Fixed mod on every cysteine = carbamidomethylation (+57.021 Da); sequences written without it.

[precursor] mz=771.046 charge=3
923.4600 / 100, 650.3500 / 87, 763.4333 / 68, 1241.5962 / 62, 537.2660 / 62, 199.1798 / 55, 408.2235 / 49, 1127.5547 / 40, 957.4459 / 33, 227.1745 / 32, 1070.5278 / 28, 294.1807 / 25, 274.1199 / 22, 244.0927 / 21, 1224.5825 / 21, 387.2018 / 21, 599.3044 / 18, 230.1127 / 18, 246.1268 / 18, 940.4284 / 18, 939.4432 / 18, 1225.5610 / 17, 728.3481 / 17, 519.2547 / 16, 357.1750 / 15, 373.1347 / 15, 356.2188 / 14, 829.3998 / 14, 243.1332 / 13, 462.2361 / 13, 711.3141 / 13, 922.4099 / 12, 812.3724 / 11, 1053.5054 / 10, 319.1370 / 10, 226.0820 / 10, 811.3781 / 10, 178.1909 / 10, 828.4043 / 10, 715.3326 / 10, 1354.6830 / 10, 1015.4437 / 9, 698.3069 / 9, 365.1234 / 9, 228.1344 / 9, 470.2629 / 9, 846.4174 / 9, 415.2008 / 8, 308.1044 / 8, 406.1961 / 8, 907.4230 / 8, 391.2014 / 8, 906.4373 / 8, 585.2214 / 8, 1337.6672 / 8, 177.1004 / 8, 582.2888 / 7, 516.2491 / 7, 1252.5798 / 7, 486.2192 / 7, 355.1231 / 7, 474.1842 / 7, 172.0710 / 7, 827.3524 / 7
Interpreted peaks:
ion	m/z
y2 +FK	294.18
y3 +N	408.22
y4 +E	537.27
y5 +I	650.35
y6 +I	763.43
y7 +C	923.46
y7 2+	462.24
y9 +GF	1127.55
y11 +IN	1354.68
b2 +LL	227.17
b3 +E	356.22
b4 +N	470.26
b5 +E	599.30
b6 +E	728.35
b7 +T	829.40
b8 +Q	957.45
b9 +I	1070.53
b11 +NG	1241.60
y3-NH3	391.20
y4-H2O	519.25
y7-NH3	906.44
y11-NH3	1337.67
b6-NH3	711.31
b7-H2O	811.38
b7-NH3	812.37
b8-H2O	939.44
b8-NH3	940.43
b9-NH3	1053.51
b11-NH3	1224.58
a2	199.18
internal NG	172.07
internal EN-H2O	226.08
internal IN	228.13
internal TQ	230.11
internal LE	243.13
internal EN	244.09
internal CI-CO	246.13
internal CI	274.12
internal FC	308.10
internal NGF	319.14
internal ENE-H2O	355.12
internal LEN	357.18
internal ENE	373.13
internal NEET	474.18
internal LENE	486.22
internal CIIE	516.25
Call: LLENEETQINGFCIIENFK
Estimated confidence: almost certain, 99%
PTMs: only the fixed ones
Formula: C102H159N25O34S
Calculated monoisotopic mass: 2310.1202 Da
Organism: Homo sapiens
Precursor neutral mass: 2310.116 Da

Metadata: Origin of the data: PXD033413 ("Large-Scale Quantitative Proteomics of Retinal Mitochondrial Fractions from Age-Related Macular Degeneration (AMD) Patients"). Organism of origin: Homo sapiens. Recorded for this sample: material: retinal pigment epithelium, organelle-enriched fraction; clinical group: no AMD (Minnesota Grading System stage 1). Digestion enzyme: trypsin. Data were collected on Orbitrap Fusion Lumos.